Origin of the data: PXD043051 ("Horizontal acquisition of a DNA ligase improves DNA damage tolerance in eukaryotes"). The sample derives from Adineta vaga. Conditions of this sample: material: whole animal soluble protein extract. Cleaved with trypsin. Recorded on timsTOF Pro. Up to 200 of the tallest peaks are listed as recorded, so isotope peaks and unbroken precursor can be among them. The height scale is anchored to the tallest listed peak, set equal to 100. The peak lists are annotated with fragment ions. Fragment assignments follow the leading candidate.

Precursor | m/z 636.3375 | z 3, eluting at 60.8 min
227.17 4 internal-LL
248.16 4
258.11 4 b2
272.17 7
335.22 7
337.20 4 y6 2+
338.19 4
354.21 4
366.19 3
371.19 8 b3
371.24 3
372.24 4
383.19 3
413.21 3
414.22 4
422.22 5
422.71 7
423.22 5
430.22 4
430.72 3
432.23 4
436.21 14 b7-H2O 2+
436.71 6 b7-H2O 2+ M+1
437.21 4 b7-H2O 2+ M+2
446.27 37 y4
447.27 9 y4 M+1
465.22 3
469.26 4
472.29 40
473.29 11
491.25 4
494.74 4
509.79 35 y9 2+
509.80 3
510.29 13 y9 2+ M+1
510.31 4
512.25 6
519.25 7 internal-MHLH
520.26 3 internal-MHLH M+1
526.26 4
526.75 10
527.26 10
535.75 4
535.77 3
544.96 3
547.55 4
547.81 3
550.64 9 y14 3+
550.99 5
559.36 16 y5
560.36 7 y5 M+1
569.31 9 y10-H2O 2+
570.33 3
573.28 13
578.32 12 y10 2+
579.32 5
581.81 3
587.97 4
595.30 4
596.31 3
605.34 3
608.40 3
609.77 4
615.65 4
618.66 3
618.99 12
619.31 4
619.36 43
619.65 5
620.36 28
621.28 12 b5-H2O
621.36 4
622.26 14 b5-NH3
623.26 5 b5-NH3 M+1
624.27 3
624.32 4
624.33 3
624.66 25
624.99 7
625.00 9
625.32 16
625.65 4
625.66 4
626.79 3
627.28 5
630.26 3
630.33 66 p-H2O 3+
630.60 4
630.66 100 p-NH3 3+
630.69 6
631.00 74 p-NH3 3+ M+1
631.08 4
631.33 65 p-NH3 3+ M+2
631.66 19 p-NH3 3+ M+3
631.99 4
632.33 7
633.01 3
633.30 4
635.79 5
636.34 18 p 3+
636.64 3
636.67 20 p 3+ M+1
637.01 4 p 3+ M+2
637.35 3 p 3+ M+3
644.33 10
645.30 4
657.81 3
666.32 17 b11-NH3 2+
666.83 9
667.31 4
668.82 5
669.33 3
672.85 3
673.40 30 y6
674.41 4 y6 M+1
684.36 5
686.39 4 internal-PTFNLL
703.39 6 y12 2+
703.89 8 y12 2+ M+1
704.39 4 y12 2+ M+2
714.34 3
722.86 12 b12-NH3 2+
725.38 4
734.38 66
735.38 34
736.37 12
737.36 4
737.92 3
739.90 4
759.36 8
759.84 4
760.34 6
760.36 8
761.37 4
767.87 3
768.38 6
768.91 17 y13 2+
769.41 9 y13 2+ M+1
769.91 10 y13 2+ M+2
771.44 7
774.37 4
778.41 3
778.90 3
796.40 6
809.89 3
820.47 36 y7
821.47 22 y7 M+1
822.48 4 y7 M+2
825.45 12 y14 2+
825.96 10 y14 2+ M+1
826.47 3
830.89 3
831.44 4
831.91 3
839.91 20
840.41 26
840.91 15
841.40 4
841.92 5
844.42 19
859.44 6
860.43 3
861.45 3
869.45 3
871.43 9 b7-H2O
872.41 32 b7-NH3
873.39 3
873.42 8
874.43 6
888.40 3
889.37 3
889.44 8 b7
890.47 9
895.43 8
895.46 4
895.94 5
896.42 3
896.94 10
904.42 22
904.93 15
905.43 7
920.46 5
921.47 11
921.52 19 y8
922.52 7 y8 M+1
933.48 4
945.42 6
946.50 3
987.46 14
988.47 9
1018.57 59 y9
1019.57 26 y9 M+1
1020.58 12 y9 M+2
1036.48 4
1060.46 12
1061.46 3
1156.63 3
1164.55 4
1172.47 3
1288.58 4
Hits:
1. QELMHLHPTFNLLSAR (confidence 0.99)
Modified residues: none; Monoisotopic mass: 1905.9883 Da; Precursor error: +1.2 ppm; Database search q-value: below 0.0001; Order not shown by the fragments: Q1-E2, H5-L6, L13-R16